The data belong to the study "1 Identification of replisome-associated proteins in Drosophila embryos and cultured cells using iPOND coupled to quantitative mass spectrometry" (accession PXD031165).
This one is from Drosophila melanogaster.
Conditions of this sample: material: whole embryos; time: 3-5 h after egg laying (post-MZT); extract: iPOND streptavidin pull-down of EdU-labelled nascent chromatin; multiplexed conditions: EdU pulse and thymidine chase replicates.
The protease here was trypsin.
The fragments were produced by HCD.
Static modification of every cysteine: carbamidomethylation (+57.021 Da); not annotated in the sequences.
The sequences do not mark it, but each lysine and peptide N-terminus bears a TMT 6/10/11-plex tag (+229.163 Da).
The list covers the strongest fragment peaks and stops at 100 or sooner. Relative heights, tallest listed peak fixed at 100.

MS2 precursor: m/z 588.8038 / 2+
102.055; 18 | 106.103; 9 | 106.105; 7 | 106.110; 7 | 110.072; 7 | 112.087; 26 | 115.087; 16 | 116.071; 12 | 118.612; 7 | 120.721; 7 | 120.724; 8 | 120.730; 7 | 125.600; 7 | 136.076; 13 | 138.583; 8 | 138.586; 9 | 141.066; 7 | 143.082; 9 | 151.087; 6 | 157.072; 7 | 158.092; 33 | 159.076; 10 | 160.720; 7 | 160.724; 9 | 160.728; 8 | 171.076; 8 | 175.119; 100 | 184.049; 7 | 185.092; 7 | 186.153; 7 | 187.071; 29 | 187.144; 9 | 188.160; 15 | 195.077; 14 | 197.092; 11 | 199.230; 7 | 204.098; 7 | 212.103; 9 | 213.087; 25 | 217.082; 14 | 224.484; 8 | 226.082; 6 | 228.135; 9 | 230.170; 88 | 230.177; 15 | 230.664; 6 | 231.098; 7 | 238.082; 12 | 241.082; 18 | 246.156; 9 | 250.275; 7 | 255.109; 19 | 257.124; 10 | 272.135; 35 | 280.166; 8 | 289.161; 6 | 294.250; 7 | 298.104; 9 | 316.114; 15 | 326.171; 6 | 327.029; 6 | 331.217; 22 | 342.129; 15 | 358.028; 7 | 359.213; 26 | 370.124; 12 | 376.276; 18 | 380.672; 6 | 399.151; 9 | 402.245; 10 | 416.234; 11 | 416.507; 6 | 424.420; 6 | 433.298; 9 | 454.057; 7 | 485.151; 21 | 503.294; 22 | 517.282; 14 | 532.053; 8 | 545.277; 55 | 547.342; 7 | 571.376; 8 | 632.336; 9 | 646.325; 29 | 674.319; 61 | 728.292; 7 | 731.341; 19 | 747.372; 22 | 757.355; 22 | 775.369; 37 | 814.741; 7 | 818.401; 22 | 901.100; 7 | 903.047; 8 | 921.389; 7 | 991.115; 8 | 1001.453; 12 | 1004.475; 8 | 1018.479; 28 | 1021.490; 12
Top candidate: EGEETINR (confidence 0.99)
PTMs: only the fixed ones; Molecular formula: C45[13C]4H82N13[15N]O19; Theoretical neutral mass: 1175.5985 Da; Share of listed intensity explained: 47%; Bonds covered: 7 of 7; Neutral mass: 1175.593 Da
Annotated peaks: [(175.119, "y1 +R"), (289.161, "y2 +N"), (402.245, "y3 +I"), (503.294, "y4 +T"), (632.336, "y5 +E"), (818.401, "y7 +GE"), (359.213, "b1 +E"), (416.234, "b2 +G"), (545.277, "b3 +E"), (674.319, "b4 +E"), (775.369, "b5 +T"), (158.092, "y1-17"), (272.135, "y2-17"), (757.355, "b5-18"), (331.217, "a1"), (517.282, "a3"), (646.325, "a4"), (747.372, "a5"), (298.104, "int(GEE-18)"), (316.114, "int(GEE)"), (102.055, "immonium E"), (112.087, "immonium R-17"), (230.170, "intact tag")]